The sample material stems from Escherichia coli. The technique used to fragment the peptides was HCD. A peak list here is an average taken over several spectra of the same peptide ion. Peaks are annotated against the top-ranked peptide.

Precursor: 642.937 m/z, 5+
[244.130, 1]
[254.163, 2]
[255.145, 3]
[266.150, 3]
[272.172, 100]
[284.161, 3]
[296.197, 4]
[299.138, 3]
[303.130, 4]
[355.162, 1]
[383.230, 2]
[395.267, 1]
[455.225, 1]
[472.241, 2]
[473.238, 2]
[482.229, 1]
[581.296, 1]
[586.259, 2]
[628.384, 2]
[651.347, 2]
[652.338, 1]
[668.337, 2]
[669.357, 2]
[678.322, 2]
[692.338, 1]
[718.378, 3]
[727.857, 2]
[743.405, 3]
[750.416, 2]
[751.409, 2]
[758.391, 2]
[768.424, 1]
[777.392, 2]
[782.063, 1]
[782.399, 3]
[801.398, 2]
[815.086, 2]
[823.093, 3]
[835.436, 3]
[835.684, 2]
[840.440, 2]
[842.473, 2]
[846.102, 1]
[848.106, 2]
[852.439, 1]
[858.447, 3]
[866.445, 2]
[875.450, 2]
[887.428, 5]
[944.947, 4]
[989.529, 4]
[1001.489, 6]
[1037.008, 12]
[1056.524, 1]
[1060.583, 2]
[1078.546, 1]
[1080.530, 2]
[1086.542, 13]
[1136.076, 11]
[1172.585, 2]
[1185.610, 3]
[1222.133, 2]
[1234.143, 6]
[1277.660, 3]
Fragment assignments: 244.130 int. DK | 254.163 y(2)-H2O | 255.145 y(2)-NH3 | 266.150 int. SPV-H2O | 272.172 y(2) | 284.161 int. SPV | 296.197 int. PVV | 299.138 int. NSP | 303.130 int. TNS | 383.230 int. SPVV | 395.267 int. PVVV | 455.225 b(5)-H2O | 472.241 int. DKID | 473.238 b(5) | 628.384 y(5) | 651.347 b(7)-H2O | 652.338 b(7)-NH3 | 669.357 b(7) | 743.405 y(6) | 750.416 b(8)-H2O | 751.409 b(8)-NH3 | 758.391 y(19)(3+) | 768.424 b(8) | 782.063 y(20)(3+) | 782.399 b(15)-NH3(2+) | 815.086 y(21)(3+) | 842.473 y(7) | 848.106 y(22)(3+) | 1060.583 y(9) | 1080.530 y(18)(2+) | 1172.585 y(20)(2+) | 1222.133 y(21)(2+)
Assignment: AVTNSPVVVALDYHNRDDALAFVDKIDPR, very likely
Modifications: none
Elemental formula: C142H224N40O45
Monoisotopic mass: 3209.6469 Da
Explained intensity: 60%
Protein: Orotidine 5'-phosphate decarboxylase (pyrF, P08244)
Residues: 11-39
Taxon: Escherichia coli
Order not shown by the fragments: A1-S5, P6-V7, D12-L20, A21-F22, K25-D27, P28-R29